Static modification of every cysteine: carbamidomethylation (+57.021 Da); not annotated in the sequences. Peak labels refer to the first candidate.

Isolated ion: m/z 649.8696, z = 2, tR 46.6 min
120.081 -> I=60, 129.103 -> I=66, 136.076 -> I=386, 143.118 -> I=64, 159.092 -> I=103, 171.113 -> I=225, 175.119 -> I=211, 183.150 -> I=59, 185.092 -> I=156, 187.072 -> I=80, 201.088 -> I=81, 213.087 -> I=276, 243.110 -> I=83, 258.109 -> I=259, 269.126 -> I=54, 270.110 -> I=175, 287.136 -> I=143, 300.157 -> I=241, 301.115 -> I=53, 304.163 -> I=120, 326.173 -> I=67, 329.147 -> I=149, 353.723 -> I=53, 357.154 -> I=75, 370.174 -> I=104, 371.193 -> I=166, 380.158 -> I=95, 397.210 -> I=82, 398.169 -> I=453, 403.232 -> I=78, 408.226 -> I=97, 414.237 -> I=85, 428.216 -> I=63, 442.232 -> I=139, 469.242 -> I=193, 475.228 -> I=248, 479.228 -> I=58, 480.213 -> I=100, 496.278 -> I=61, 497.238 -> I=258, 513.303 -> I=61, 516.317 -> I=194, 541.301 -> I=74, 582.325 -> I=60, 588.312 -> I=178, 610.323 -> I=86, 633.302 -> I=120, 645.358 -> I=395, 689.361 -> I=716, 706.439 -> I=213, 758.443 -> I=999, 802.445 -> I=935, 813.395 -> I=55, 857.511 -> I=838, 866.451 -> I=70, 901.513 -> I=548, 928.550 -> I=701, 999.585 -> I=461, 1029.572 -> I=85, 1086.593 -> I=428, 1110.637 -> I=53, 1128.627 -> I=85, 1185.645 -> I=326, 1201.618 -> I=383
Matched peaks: [(175.119, "y1"), (304.163, "y2"), (403.232, "y3"), (516.317, "y4"), (645.358, "y5"), (758.443, "y6"), (857.511, "y7"), (928.550, "y8"), (999.585, "y9"), (1128.627, "y10"), (1185.645, "y11"), (171.113, "b2"), (300.157, "b3"), (371.193, "b4"), (442.232, "b5"), (541.301, "b6"), (287.136, "y2-NH3"), (143.118, "a2"), (414.237, "a5"), (513.303, "a6"), (187.072, "int(GE)"), (201.088, "int(EA)"), (258.109, "int(GEA)"), (329.147, "int(GEAA)")]
Best match: LGEAAVLEIVER (0.99)
Mods: none
Precursor mass error: +0.4 ppm
Intensity explained: 45%
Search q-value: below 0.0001
Protein: Acid sphingomyelinase-like phosphodiesterase 3b (SMPDL3B, Q92485)
Protein's organism: Homo sapiens
Neutral mass: 1297.725 Da

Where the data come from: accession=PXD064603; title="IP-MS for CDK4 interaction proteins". In terms of species, the sample is from Homo sapiens. The sample: strain: HEK-293T; material: cells; genotype: Flag empty vector; treatment: anti-Flag immunoprecipitation; time: 48 h after transfection; extract: Flag M2-agarose pull-down, SDS-PAGE. Digest: trypsin. The mass spectrometer used was Orbitrap Fusion Lumos, with HCD as the fragmentation method.